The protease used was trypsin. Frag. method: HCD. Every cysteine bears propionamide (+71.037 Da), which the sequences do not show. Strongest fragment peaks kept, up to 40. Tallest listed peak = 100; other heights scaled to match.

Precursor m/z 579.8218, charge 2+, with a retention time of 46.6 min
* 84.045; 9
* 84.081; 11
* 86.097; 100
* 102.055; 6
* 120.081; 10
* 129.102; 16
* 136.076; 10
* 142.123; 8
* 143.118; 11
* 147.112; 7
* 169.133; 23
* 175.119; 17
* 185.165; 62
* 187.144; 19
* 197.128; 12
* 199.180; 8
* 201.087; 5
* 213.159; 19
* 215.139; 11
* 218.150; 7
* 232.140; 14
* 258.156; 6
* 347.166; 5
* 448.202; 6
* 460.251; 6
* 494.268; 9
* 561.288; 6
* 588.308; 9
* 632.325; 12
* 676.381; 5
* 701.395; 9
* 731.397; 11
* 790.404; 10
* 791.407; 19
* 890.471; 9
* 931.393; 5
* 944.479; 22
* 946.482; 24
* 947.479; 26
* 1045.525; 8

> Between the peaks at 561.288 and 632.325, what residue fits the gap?
The gap amounts to 71.037; the matching residue is alanine (A) at residue mass 71.037.

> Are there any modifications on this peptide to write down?
None to report.

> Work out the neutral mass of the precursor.
1157.629 Da, i.e. (m/z − 1.00728) × 2.

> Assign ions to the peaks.
L/I immonium 86.097; a2 185.165; y10 iso1 947.479; y10 946.482; b2 213.159; y1-H2O 129.102; y6 632.325; y7 731.397; K-NH3 immonium 84.081; y1 147.112; y2 218.150; y5 561.288; y4 448.202

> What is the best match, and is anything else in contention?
{"VLGGTVAIDDAK": 0.99}

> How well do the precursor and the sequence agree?
With a calculated m/z of 579.8219, the error comes to -0.1 ppm.